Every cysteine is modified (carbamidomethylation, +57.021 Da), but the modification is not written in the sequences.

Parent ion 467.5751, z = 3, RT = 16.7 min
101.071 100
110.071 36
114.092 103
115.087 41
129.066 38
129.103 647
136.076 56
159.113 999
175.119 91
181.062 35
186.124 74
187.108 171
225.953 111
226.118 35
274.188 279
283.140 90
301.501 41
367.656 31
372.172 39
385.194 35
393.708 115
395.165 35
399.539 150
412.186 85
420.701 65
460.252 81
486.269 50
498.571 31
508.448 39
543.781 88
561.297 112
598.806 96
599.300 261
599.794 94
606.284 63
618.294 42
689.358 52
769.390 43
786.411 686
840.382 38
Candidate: SVQDGKPQTGEVR
Assignment confidence: confident, 99%
PTMs: none
Chemical formula: C57H97N19O22
Error: -1.5 ppm
Backbone bonds with an ion: 9 of 12
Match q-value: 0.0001
Measured neutral mass: 1399.703 Da
Peak annotations:
101.071 100 immonium Q
110.071 36 ?
114.092 103 ?
115.087 41 ?
129.066 38 ?
129.103 647 ?
136.076 56 ?
159.113 999 a2
175.119 91 y1
181.062 35 ?
186.124 74 internal GK
187.108 171 b2
225.953 111 ?
226.118 35 internal PQ
274.188 279 y2
283.140 90 ?
301.501 41 ?
367.656 31 ?
372.172 39 ?
385.194 35 y7-NH3(2+)
393.708 115 y7(2+)
395.165 35 ?
399.539 150 ?
412.186 85 b4-H2O
420.701 65 ?
460.252 81 y4
486.269 50 y9(2+)
498.571 31 ?
508.448 39 ?
543.781 88 y10(2+)
561.297 112 y5
598.806 96 y11-H2O(2+)
599.300 261 y11-NH3(2+)
599.794 94 ?
606.284 63 ?
618.294 42 ?
689.358 52 y6
769.390 43 y7-NH3
786.411 686 y7
840.382 38 ?

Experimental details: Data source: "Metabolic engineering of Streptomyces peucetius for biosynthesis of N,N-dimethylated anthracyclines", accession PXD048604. The sample material stems from Streptomyces peucetius subsp. caesius. Protease for the digest: trypsin. Tandem mass spectra were obtained on Q Exactive HF by means of HCD fragmentation.